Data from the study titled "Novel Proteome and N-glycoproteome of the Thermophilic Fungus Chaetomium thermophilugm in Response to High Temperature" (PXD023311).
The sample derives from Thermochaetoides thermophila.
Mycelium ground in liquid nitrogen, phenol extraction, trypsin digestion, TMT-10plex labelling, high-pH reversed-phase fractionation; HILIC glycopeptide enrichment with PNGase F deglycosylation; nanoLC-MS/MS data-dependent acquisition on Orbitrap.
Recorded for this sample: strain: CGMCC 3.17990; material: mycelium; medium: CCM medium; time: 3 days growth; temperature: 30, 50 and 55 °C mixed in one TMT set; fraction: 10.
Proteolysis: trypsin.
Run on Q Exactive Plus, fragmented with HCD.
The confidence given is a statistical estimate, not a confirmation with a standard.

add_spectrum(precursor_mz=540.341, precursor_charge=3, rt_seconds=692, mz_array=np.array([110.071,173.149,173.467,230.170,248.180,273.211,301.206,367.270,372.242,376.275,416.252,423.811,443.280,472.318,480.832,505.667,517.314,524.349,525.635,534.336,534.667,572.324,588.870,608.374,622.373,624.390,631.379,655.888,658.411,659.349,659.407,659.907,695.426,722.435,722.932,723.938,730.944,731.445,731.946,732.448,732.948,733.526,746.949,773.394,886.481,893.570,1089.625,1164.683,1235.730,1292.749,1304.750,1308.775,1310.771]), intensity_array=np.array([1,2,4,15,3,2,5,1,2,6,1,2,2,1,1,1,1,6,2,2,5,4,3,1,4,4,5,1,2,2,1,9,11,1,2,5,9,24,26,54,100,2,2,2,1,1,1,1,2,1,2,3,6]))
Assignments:
| m/z | ion |
|---|---|
| 230.170 | cleaved tag |
| 273.211 | a1 |
| 301.206 | b1 |
| 367.270 | y2++ |
| 372.242 | b2 |
| 376.275 | y1 |
| 423.811 | y3++ |
| 443.280 | b3 |
| 472.318 | y4-NH3++ |
| 480.832 | y4++ |
| 524.349 | y5++ |
| 534.336 | parent-H2O+++ |
| 534.667 | parent-NH3+++ |
| 572.324 | b4 |
| 588.870 | y6++ |
| 622.373 | b8++ |
| 624.390 | y7++ |
| 659.349 | b5 |
| 659.907 | y8++ |
| 733.526 | y2 |
| 773.394 | b6 |
| 886.481 | b7 |
Possible peptides:
* (tmt)-AAAESNLK(tmt)K(tmt), 99%
Calculated mass: 1618.0022 Da
Bond coverage: 8 of 8
From protein: aldehyde dehydrogenase (NAD(+)) (CTHT_0006570, G0RYG1)
Organism: Chaetomium thermophilum
Observed mass: 1618.001 Da
Residues whose order the peaks leave open: none